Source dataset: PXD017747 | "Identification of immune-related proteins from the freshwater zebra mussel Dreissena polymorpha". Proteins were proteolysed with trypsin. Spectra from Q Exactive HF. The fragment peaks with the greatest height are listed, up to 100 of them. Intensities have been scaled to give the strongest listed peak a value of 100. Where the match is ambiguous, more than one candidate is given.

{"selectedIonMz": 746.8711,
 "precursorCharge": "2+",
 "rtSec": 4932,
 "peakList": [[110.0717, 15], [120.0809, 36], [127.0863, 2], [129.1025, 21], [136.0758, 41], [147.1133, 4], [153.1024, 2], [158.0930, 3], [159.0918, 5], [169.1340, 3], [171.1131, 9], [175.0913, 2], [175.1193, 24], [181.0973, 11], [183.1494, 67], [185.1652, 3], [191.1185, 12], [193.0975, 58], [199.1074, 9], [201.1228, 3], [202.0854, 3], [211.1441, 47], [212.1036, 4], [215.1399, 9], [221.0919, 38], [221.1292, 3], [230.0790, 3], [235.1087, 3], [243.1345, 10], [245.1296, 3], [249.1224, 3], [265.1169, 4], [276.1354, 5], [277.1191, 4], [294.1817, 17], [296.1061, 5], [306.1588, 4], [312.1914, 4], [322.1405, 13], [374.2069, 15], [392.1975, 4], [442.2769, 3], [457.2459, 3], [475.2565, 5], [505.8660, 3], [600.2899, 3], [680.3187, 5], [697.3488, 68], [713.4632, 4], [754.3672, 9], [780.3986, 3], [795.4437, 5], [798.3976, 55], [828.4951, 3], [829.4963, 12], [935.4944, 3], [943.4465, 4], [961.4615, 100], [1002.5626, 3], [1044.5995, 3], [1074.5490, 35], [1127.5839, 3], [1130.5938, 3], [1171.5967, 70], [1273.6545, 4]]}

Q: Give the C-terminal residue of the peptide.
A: Residue: arginine (R).

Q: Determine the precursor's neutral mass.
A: With 1.00728 as the proton mass, (m/z − 1.00728) × 2 = 1491.728 Da.

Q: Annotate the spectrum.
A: 175.1193 is y1 +R; 306.1588 is y2 +M; 600.2899 is y4 +FF; 697.3488 is y5 +P; 798.3976 is y6 +T; 961.4615 is y7 +Y; 1074.5490 is y8 +L; 1171.5967 is y9 +P; 221.0919 is b2 +GY; 322.1405 is b3 +T; 158.0930 is y1-NH3; 680.3187 is y5-NH3; 943.4465 is y7-H2O; 193.0975 is a2; 171.1131 is internal TP-CO; 181.0973 is internal TP-H2O; 183.1494 is internal PL-CO; 199.1074 is internal TP; 211.1441 is internal PL; 245.1296 is internal PF; 265.1169 is internal YT; 294.1817 is internal TPL-H2O; 312.1914 is internal TPL; 374.2069 is internal PLY; 392.1975 is internal PFF; 475.2565 is internal YTPL; 120.0809 is imm(F); 136.0758 is imm(Y)

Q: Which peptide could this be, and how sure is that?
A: GYTPLYTPFFMR
Match confidence: 0.99

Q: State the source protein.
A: serine--tRNA ligase (DPMN_004336, A0A9D4MSH3), residues 219 to 230.

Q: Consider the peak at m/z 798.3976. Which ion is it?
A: That peak, m/z 798.3976, is y6: the last 6 residues (TPFFMR), charge 1+.

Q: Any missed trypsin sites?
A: None.

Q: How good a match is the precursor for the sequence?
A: Using the theoretical m/z of 746.8683, one obtains an error of +3.7 ppm.